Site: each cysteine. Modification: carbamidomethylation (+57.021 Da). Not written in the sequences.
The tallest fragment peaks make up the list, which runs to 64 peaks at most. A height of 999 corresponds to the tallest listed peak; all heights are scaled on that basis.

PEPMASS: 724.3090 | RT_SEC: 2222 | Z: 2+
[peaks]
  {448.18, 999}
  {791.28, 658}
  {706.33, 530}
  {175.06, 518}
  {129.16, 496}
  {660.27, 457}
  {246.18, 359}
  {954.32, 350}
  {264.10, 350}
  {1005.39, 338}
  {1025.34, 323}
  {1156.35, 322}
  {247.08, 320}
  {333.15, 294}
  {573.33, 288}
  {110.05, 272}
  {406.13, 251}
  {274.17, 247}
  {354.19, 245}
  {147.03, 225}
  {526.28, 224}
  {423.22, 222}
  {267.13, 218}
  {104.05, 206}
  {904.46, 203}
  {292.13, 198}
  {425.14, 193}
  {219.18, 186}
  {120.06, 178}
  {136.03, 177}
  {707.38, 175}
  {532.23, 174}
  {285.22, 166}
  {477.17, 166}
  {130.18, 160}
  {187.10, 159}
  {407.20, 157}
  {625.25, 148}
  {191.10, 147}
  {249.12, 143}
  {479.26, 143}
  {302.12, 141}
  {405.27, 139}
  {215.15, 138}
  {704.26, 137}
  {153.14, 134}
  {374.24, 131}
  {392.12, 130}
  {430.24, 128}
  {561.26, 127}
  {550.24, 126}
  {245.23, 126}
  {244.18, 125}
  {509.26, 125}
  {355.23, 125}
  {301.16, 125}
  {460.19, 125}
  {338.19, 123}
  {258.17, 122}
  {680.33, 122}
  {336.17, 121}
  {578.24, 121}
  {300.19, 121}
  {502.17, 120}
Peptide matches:
- QYMAYMQQNDR: 99%
Monoisotopic mass: 1446.6020 Da
Fragment assignments:
* 791.28 = y6
* 175.06 = y1
* 660.27 = y5
* 954.32 = y7
* 264.10 = a2
* 1025.34 = y8
* 1156.35 = y9
* 406.13 = b3-NH3
* 423.22 = b3
* 104.05 = immonium M
* 292.13 = b2
* 136.03 = immonium Y
* 532.23 = y4
* 477.17 = b4-NH3

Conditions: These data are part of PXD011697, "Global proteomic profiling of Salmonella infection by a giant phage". The sample under study is from Salmonella phage SPN3US. The sample: material: cells; medium: M9CA medium with glucose. Proteolytic enzyme: trypsin. Spectra were acquired on Orbitrap Fusion Lumos. The fragment scans are low resolution (about ±0.5 m/z).